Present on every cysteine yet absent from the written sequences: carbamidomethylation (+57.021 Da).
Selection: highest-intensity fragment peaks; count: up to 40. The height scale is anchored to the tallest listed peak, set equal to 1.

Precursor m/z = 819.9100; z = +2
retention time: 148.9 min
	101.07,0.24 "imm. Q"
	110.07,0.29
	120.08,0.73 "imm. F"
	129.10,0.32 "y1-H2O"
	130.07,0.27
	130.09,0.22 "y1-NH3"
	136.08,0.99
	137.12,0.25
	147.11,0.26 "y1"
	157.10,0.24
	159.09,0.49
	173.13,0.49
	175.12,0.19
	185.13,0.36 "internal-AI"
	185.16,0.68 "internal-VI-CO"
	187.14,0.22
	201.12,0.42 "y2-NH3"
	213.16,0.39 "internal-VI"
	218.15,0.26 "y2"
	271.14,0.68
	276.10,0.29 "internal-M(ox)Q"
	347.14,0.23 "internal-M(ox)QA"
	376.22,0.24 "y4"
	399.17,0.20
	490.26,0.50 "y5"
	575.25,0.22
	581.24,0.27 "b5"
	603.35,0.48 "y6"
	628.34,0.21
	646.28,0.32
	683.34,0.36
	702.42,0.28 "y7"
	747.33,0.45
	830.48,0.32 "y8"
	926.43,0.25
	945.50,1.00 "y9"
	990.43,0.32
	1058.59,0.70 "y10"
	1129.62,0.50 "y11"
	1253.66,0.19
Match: FSM(ox)QAIDQVINSAAK
Certainty: 0.99
Molecular formula: C70H115N19O24S | Precursor error: -1.7 ppm | Bond coverage: 10 of 14 | Organism: Homo sapiens

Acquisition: The sample was sourced from Homo sapiens. Conditions of this sample: material: formalin-fixed paraffin-embedded tumor tissue; clinical group: diffuse large B-cell lymphoma; mixed: patient tumor and super-SILAC cell line standard; extract: tryptic peptides, strong anion exchange fractionation. Fragmentation type: HCD.